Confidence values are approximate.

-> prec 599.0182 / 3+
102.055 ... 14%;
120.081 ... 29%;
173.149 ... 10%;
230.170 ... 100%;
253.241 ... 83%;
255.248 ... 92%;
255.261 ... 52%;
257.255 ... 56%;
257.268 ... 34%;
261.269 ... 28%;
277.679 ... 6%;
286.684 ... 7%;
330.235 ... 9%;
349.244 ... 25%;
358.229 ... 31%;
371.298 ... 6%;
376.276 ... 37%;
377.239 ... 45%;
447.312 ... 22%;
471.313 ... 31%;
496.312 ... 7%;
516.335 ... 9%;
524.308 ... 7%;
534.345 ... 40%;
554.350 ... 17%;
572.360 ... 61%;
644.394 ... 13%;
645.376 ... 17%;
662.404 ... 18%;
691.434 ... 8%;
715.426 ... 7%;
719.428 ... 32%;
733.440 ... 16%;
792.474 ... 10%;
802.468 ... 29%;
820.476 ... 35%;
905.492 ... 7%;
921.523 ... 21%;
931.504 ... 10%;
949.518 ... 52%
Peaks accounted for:
  102.055 Imm-E
  120.081 Imm-F
  230.170 cleaved tag
  330.235 a1
  358.229 b1
  376.276 y1
  447.312 y2
  471.313 b2
  516.335 y3-18
  534.345 y3
  554.350 b3-18
  572.360 b3
  644.394 y4-18
  645.376 y4-17
  662.404 y4
  691.434 a4
  715.426 y5-18
  719.428 b4
  733.440 y5
  802.468 b5-18
  820.476 b5
  921.523 a6
  931.504 b6-18
  949.518 b6
First choice: [TMT6plex]-QLTFTEIAQSAK[TMT6plex] - 99%
PTMs: a TMT 6/10/11-plex tag on the N-terminus and a TMT 6/10/11-plex tag on K12
Calculated mass: 1794.0293 Da
Matched intensity: 58%
Backbone bonds with an ion: 11 of 11
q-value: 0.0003
Organism: Cyprinodon variegatus
Observed mass: 1794.033 Da
Order taken from the database: none

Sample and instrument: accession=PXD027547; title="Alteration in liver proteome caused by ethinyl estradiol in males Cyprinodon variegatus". Sample organism: Cyprinodon variegatus. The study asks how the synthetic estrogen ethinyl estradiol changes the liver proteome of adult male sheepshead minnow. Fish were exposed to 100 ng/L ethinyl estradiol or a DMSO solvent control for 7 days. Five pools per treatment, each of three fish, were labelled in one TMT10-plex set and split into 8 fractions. Protease: trypsin. Mass spectrometer: LTQ Orbitrap Elite.